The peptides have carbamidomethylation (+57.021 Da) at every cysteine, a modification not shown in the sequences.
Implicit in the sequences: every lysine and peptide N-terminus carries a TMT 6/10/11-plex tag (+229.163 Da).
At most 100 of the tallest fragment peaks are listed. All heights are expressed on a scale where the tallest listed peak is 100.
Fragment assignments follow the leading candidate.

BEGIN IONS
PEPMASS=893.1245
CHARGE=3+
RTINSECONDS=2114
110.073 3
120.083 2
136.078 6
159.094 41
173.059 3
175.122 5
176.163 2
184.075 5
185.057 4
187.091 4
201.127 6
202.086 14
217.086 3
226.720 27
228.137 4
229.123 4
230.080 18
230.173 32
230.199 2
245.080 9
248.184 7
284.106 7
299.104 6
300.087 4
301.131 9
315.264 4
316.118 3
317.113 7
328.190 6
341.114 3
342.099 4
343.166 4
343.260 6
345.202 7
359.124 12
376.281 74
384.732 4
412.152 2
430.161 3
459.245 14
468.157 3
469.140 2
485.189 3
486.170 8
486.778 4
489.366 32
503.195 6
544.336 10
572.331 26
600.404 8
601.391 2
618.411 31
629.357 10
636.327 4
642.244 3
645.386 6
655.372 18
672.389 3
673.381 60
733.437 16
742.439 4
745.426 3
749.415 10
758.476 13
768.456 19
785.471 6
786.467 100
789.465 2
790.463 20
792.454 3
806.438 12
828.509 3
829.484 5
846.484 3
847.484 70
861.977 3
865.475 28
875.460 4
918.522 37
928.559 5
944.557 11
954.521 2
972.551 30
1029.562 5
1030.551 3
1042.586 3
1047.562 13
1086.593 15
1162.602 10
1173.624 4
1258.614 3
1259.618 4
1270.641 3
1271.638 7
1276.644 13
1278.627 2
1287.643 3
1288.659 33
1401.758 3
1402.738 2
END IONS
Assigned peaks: imm W at 159.094; int. GD at 173.059; int. NS-H2O at 184.075; int. DI-CO at 201.127; int. NS at 202.086; int. DE-CO at 217.086; int. NL at 228.137; int. DI at 229.123; int. ND at 230.080; whole tag at 230.173; int. DE at 245.080; int. NSD-H2O at 299.104; int. WN at 301.131; int. DEA at 316.118; int. NSD at 317.113; int. NDE-H2O at 341.114; int. DIN at 343.166; b1 at 345.202; int. NDE at 359.124; y1 at 376.281; int. NDEA at 430.161; b2 at 459.245; y2 at 489.366; int. WNSD at 503.195; a3 at 544.336; b3 at 572.331; y3-H2O at 600.404; y3-NH3 at 601.391; y3 at 618.411; a4 at 645.386; b4-H2O at 655.372; b4 at 673.381; y4 at 733.437; a5 at 758.476; b5-H2O at 768.456; b5 at 786.467; y5 at 790.463; y6 at 847.484; y7 at 918.522; a6 at 944.557; b6 at 972.551; y8-H2O at 1029.562; y8-NH3 at 1030.551; y8 at 1047.562; b7 at 1086.593; y9 at 1162.602; b8 at 1173.624; y10-NH3 at 1259.618; b9-H2O at 1270.641; b9-NH3 at 1271.638; y10 at 1276.644; b9 at 1288.659
Interpretation: DNLTLWNSDINDEAGGDEIK, 0.99
Elemental formula: C109[13C]8H183N27[15N]2O42; Intensity explained: 78%; Bond coverage: 19 of 19; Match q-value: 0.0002; Protein: 14-3-3-like protein GF14 nu (GRF7, Q96300); Location: 229-248; Measured neutral mass: 2676.352 Da; Order taken from the database: none

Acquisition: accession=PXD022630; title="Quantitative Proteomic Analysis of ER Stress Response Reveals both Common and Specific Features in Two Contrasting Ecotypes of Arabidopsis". In terms of species, the sample is from Arabidopsis thaliana. Conditions of this sample: material: whole seedlings. Cleavage enzyme: trypsin. Peptides were fragmented with HCD and the spectra were recorded on Q Exactive.